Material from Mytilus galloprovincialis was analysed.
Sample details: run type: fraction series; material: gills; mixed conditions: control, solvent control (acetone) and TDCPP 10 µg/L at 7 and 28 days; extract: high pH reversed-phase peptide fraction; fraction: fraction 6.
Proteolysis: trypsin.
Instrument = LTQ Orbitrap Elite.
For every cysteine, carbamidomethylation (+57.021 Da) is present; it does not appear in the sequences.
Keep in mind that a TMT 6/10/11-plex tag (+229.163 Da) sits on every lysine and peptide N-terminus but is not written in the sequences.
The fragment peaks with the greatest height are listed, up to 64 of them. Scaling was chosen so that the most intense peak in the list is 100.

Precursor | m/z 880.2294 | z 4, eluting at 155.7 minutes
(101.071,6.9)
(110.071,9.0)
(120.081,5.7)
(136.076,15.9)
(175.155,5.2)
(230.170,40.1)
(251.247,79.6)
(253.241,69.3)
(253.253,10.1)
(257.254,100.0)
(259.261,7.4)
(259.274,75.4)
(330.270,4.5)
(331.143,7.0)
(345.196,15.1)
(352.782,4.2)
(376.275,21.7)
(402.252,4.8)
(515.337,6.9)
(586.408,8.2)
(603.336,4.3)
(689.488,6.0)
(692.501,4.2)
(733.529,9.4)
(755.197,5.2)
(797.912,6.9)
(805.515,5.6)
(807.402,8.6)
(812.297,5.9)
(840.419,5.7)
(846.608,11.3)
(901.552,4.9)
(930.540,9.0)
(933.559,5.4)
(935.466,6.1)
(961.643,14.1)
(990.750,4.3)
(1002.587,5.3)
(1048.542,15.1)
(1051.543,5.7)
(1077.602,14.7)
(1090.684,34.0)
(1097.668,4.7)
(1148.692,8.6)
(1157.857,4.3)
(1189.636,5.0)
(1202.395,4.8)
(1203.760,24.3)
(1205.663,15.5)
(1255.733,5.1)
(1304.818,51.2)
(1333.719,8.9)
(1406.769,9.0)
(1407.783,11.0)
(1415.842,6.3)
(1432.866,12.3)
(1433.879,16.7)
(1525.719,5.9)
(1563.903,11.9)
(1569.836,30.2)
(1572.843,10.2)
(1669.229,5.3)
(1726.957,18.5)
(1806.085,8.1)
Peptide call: DKNNFQQQCGIYMQTIEDLKK (very high, 99%)
Error: +0.1 ppm; Share of listed intensity explained: 39%; Bonds covered: 15 of 20; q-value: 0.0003
What each peak is: 376.275 is y1 | 733.529 is y2 | 846.608 is y3 | 961.643 is y4 | 1090.684 is y5 | 1203.760 is y6 | 1304.818 is y7 | 1432.866 is y8 | 1563.903 is y9 | 1726.957 is y10 | 345.196 is b1 | 930.540 is b4 | 1077.602 is b5 | 1205.663 is b6 | 603.336 is b6^2+ | 1333.719 is b7 | 1415.842 is y8-NH3 | 331.143 is CGI internal | 101.071 is imm Q | 120.081 is imm F | 136.076 is imm Y | 230.170 is intact tag | 1433.879 is y8 isotope